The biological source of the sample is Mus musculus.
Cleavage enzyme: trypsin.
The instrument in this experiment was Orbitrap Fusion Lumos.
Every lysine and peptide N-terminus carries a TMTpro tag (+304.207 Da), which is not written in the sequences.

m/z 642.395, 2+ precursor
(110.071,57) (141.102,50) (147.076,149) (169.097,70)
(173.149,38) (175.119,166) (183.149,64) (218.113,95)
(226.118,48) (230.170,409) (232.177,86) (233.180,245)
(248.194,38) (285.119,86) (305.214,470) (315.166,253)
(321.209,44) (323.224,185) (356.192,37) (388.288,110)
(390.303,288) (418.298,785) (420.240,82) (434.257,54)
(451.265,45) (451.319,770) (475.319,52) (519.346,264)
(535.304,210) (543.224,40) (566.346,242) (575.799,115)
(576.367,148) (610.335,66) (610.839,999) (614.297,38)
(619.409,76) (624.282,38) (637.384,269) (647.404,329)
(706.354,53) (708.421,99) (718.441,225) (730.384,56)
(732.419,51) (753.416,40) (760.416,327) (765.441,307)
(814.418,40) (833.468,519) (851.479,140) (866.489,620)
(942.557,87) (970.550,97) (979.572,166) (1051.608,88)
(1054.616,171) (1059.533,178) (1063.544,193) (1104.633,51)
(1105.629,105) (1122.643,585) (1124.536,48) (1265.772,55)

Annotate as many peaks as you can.
y1+ +K (451.319), y2+ +D (566.346), y3+ +A (637.384), y4+ +A (708.421), y5+ +G (765.441), y6+ +T (866.489), b1+ +L (418.298), b2+ +T (519.346), b3+ +G (576.367), b4+ +A (647.404), b5+ +A (718.441), b6+ +D (833.468), a1+ (390.303), a4+ (619.409), whole tag (305.214)

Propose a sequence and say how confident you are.
LTGAADK (99%)

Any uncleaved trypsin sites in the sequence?
No missed sites.

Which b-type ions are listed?
b1, b2, b3, b4, b5 and b6.